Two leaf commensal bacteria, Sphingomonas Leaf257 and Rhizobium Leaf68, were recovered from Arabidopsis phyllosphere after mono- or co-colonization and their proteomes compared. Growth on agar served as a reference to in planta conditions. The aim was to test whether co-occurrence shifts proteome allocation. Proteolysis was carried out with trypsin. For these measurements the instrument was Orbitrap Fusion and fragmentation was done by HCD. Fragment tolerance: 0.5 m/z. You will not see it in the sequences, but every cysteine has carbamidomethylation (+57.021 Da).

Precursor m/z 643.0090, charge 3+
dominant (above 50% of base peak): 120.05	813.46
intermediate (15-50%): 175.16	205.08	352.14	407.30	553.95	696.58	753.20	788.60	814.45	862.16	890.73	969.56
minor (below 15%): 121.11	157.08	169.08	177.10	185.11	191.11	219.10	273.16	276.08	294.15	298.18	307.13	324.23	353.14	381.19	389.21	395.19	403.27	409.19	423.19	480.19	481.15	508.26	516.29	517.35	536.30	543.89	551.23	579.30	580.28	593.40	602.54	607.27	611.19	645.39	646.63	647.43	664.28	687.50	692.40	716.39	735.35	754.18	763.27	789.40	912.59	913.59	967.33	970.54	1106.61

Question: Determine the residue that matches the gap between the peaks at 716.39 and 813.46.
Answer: The peaks are 97.07 apart, matching proline (P) with residue mass 97.05.

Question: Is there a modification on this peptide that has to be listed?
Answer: No modification to report.

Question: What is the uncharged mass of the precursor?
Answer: 1926.005 Da [(m/z − 1.00728) × 3].

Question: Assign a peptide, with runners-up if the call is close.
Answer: FGFAIVADHGVPAELIDR, probability 99%

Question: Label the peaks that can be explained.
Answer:
  120.05 immonium F
  157.08 y1-H2O
  175.16 y1
  177.10 a2
  205.08 b2
  273.16 y2-NH3
  324.23 a3
  352.14 b3
  353.14 b3 iso1
  395.19 a4
  403.27 y3
  407.30 y7++
  423.19 b4
  480.19 b9++
  508.26 b10++ or a5
  516.29 y4
  517.35 y4 iso1
  536.30 b5
  553.95 y10++
  645.39 y5
  646.63 y12++
  696.58 y13++
  716.39 y6
  753.20 y14++
  788.60 y15++
  813.46 y7
  814.45 y7 iso1
  862.16 y16++
  890.73 y17++
  912.59 y8
  913.59 y8 iso1
  969.56 y9
  970.54 y9 iso1
  1106.61 y10

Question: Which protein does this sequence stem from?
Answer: 2-oxoglutarate-dependent ethylene/succinate-forming enzyme (N4G62_08575, A0ABU5LQ73, Sphingomonas sanguinis), residues 35 to 52.

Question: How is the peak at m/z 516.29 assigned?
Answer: The annotation at m/z 516.29 is y4, which stands for the last 4 residues (LIDR), charge 1+.